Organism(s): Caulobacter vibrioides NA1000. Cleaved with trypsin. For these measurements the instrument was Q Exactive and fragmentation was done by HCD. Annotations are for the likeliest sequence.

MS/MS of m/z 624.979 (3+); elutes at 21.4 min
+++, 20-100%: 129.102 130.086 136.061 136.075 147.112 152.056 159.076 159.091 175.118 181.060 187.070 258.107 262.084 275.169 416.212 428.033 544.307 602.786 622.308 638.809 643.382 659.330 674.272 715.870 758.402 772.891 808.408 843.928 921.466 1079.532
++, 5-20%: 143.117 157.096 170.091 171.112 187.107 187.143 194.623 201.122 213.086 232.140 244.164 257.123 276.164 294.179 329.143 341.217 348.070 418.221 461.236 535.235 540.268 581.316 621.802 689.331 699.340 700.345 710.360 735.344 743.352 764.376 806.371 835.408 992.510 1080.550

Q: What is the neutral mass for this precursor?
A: M = (m/z − 1.00728) × 3 = 1871.915 Da.

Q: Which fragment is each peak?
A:
| m/z | ion |
|---|---|
| 147.112 | y1 +K |
| 275.169 | y3 +GA |
| 699.340 | y7 |
| 602.786 | y11²⁺ |
| 659.330 | y12²⁺ +I |
| 715.870 | y13²⁺ +L |
| 772.891 | y14²⁺ +N |
| 808.408 | y15²⁺ +A |
| 843.928 | y16²⁺ +A |
| 187.070 | b2 +DA |
| 258.107 | b3 +A |
| 329.143 | b4 +A |
| 129.102 | y1-H2O |
| 130.086 | y1-NH3 |
| 201.122 | y2-NH3 |
| 764.376 | y14-NH3²⁺ |
| 835.408 | y16-NH3²⁺ |
| 159.076 | a2 |
| 143.117 | internal IG-CO |
| 171.112 | internal IG |
| 257.123 | internal AAN |
| 341.217 | internal NLI |
| 136.075 | immonium Y |

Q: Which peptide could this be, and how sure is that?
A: DAAANLIGRYEGETHGAK
Match confidence: confident
Could also be: none in contention
Probable co-eluting peptide: NM[+15.9949]EGWYSAYDVKPGDK [z=3] - b2 262.084, y4 416.212, y5 544.307, y7 758.402, y8 921.466, y10 1079.532